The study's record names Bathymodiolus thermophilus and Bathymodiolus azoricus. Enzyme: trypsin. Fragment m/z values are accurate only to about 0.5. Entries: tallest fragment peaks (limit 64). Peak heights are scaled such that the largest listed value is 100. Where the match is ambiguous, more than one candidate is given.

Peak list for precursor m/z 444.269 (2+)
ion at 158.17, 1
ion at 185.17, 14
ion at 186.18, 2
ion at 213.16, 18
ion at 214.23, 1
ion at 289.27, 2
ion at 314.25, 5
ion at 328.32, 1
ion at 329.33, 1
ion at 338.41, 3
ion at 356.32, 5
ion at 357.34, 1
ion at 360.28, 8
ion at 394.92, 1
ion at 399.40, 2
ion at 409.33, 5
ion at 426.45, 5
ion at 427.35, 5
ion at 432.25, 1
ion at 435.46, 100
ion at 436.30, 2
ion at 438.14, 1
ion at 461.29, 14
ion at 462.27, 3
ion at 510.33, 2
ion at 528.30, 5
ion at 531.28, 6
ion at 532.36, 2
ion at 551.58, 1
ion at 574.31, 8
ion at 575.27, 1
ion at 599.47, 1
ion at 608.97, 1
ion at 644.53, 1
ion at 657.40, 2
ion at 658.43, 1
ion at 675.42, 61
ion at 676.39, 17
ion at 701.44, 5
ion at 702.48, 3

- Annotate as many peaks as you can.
  y(3) 360.28, y(4) 461.29, y(5) 574.31, y(6) 675.42, y(6)++ 338.41, b(2) 213.16, b(3) 314.25, b(4) 427.35, b(5) 528.30, b(4)-H2O 409.33, a(2) 185.17, prec-H2O++ 435.46, y(4) 13C 462.27, y(5) 13C 575.27, y(6) 13C 676.39

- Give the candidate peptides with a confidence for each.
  {"VITLTANR": "99%"}

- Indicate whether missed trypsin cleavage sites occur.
  No missed sites.

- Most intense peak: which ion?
  The ion observed at m/z 435.46 is prec-H2O++. It represents the whole peptide after loss of water.

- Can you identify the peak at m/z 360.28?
  The ion at m/z 360.28 is y(3), corresponding to the last 3 residues (ANR), charge 1+.